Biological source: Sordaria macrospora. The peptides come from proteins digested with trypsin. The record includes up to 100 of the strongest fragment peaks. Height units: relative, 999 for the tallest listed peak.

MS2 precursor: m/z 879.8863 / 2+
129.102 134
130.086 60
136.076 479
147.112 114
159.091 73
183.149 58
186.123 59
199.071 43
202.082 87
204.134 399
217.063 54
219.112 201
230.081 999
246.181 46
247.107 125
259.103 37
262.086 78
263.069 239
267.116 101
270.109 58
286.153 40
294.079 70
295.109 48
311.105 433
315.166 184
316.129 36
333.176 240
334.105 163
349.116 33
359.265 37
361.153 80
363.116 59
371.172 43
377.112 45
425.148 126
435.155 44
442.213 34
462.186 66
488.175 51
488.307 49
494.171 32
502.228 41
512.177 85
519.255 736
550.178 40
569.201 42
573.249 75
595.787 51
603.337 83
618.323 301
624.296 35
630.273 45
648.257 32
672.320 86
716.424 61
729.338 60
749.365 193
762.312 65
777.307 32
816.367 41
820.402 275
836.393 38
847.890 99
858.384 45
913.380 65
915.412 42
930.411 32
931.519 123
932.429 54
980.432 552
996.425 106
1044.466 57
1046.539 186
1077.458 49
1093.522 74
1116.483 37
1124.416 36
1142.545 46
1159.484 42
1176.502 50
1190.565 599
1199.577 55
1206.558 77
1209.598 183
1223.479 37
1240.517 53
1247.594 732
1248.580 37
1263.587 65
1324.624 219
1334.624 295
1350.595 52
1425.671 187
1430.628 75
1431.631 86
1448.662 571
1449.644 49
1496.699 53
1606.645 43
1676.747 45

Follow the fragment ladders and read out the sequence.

Precursor (2+) at m/z 879.8863: neutral mass 1757.758 Da.

y ladder (C-terminus first), start = water + proton (19.018):
y1 147.112: +128.094 = K
y2 204.134: +57.022 = G
y3 333.176: +129.042 = E
y4 519.255: +186.079 = W
y5 618.323: +99.068 = V
y6 749.365: +131.042 = M
y7 820.402: +71.037 = A
y8 980.432: +160.030 = C(+57.02)
y9 1093.522: +113.090 = L/I
y10 1190.565: +97.043 = P
y11 1247.594: +57.029 = G
y12 1334.624: +87.030 = S
y13 1448.662: +114.038 = N
Final y -> MH+: 310.10 = tentatively M(+15.99) + Y, order unknown

b series, reading in from the N-terminus, initial value a proton (1.007):
b2 311.105: +310.098 = tentatively M(+15.99) + Y, order unknown
b3 425.148: +114.043 = N
b4 512.177: +87.029 = S
b5 569.201: +57.024 = G
b ion 1240.517: +671.316 = residues left unassigned

That gives <310.098>NSGPLC(cam)AMVWEGK; these steps do not settle the rest. L stands for leucine or isoleucine, which have the same mass.

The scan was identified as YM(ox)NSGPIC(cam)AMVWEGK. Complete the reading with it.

YM(ox) accounts for the 310.098 gap (calc. 310.099).
Its calculated mass is 1757.758 Da, and the precursor gives 1757.758.

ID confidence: secure
Annotated peaks: 519.26 y4, 1247.59 y11, 1190.57 y10, 1448.66 y13, 980.43 y8, 136.08 Imm-Y, 311.11 b2, 204.13 y2, 618.32 y5, 1334.62 y12, 820.40 y7, 333.18 y3, 749.37 y6, 315.17 y3-H2O, 129.10 y1-H2O, 425.15 b3, 247.11 b2-CH4SO, 147.11 y1, 847.89 precursor-CH4SO^2, 202.08 int. NS, 1431.63 y13-NH3, 672.32 int. PIC(cam)AMV, 512.18 b4, 361.15 b3-CH4SO, 262.09 int. M(ox)N, 573.25 int. PIC(cam)AM, 1093.52 y9, 159.09 Imm-W, 462.19 int. C(cam)AMV, 762.31 b7-NH3, 130.09 y1-NH3, 186.12 y2-H2O, 363.12 int. C(cam)AM, 1240.52 b11, 595.79 y10^2, 371.17 int. PIC(cam), 569.20 b5, 502.23 y4-NH3, 286.15 int. VW, 1223.48 b11-NH3, 259.10 int. NSG, 1124.42 b10-NH3, 316.13 int. WE, 624.30 y11^2, 442.21 int. PIC(cam)A, 349.12 int. M(ox)NS, 494.17 b4-H2O